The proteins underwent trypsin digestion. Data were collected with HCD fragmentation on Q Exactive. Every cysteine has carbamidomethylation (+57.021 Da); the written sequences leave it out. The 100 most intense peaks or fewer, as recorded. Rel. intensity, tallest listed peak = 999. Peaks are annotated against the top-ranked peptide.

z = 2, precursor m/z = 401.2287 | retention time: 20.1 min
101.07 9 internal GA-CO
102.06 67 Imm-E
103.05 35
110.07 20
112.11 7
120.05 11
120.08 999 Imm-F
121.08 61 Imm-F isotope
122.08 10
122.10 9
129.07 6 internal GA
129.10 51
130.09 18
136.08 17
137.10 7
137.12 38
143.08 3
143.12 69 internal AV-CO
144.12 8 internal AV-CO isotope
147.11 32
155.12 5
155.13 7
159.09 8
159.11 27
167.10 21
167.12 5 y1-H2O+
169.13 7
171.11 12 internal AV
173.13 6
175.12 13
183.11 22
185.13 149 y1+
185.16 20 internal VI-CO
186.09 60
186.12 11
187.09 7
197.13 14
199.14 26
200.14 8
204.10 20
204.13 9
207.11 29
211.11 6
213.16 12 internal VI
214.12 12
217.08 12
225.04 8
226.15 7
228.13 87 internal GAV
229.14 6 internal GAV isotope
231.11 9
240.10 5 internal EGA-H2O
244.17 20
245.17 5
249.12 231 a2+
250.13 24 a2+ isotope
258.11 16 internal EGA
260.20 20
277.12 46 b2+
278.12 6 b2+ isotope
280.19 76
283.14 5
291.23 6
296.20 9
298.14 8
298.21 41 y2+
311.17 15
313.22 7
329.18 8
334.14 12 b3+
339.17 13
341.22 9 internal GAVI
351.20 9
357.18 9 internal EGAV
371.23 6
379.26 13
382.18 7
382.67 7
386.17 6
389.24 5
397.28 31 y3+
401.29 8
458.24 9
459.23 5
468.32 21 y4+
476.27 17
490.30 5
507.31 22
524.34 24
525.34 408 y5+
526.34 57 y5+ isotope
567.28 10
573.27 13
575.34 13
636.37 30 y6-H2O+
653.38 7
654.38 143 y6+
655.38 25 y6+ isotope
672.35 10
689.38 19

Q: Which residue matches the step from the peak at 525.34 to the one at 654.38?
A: Gap: 129.04 | Match: glutamate (E) | Residue mass: 129.04

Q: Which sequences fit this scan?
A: FEGAVIR[Label:13C(6)15N(4)] (confidence 0.99)

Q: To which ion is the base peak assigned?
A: Peak at m/z 120.08, assigned Imm-F: the immonium ion of phenylalanine.

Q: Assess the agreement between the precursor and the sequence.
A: From the calculated m/z, 401.2283, an error of +1.0 ppm follows.